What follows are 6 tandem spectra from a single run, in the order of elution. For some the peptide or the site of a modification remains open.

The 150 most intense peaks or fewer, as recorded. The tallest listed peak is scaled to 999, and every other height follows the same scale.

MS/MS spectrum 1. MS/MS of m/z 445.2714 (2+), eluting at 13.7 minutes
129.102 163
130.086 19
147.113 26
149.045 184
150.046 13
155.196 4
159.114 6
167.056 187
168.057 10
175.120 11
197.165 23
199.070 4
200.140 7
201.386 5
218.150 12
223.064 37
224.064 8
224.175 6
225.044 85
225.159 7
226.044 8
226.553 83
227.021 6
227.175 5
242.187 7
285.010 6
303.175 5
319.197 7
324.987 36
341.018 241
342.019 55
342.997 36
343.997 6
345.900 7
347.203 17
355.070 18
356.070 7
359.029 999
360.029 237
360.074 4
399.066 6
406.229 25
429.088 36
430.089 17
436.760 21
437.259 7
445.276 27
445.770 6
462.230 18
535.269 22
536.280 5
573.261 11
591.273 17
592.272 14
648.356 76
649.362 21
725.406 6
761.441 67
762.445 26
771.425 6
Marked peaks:
147.11	y1 +K
218.15	y2 +A
319.20	y3 +T
406.23	y4 +S
535.27	y5 +E
648.36	y6 +I
761.44	y7 +L
242.19	b2 +KL
129.10	y1-H2O
130.09	y1-NH3
200.14	y2-H2O
224.18	b2-H2O
225.16	b2-NH3
436.76	prec-NH3^2
437.26	prec-NH3^2 isotope
649.36	y6 isotope
762.45	y7 isotope
Shortlist: {"KLIESTAK": 0.90}

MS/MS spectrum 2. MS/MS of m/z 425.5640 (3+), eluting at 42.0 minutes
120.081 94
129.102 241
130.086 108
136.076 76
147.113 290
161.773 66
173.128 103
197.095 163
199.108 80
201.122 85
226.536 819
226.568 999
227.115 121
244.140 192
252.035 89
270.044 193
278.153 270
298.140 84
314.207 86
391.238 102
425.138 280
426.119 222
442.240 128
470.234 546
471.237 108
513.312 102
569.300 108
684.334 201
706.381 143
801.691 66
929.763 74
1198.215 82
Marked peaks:
147.11	y1 +K
278.15	y2 +M
391.24	y3 +I
706.38	y6 +DSL
244.14	b2 +SR
470.23	b4 +PE
569.30	b5 +V
684.33	b6 +D
129.10	y1-H2O
130.09	y1-NH3
227.12	b2-NH3
442.24	a4
314.21	int. SLI
471.24	b4 isotope
Shortlist: {"SRPEVDSLIMK": 0.99}

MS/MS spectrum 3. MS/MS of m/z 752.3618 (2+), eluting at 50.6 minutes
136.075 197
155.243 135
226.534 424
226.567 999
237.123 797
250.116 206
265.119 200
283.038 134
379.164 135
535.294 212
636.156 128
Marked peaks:
535.29	y4
265.12	b2 +TY
379.16	b3 +N
237.12	a2
136.08	immonium Y
Shortlist: {"TYNYEQAVLQM[Oxidation]K": 0.90}

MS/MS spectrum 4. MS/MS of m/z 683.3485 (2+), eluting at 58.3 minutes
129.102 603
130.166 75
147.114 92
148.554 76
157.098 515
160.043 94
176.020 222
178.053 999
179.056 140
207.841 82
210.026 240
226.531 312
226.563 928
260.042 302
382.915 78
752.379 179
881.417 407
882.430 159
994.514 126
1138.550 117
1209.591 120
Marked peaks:
147.11	y1 +K
752.38	y6
881.42	y7 +E
994.51	y8 +I
1138.55	y10 +GS
1209.59	y11 +A
157.10	b2 +GV
129.10	a2
Shortlist: {"GVAGSIEYDDVIK": 0.99}

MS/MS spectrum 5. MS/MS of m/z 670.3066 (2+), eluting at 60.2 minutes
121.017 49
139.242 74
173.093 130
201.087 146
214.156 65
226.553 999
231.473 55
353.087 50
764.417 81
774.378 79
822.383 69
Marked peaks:
822.38	y7
201.09	b2 +AE
173.09	a2
Shortlist: {"AEM[Oxidation]GLAMNEMVK": 0.50, "AEMGLAMNEM[Oxidation]VK": 0.05}
Positional isomers that this scan does not fully resolve.

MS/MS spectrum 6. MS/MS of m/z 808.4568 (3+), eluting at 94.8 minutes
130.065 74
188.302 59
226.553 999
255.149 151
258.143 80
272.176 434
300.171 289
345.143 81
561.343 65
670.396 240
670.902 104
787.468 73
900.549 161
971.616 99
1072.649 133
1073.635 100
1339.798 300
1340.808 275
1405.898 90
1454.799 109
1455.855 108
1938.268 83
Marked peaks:
787.47	y7
900.55	y8 +L
1072.65	y10 +TA
1339.80	y13 +PGI
670.40	y13^2
1454.80	y14 +D
300.17	b2 +WL
258.14	y2-H2O
272.18	a2
345.14	int. SQE
670.90	y13^2 isotope
1340.81	y13 isotope
Shortlist: {"WLLSQEVIDPGITALNLGKVEK": 0.90}

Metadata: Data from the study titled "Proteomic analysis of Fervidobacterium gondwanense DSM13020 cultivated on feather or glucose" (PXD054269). The biological material was derived from Fervidobacterium gondwanense DSM 13020. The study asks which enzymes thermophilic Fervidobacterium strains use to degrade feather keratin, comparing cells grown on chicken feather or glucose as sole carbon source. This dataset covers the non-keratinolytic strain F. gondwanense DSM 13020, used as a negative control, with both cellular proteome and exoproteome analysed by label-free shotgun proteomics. Peptides were generated by digestion with trypsin. Tandem mass spectra were obtained on Orbitrap Exploris 480.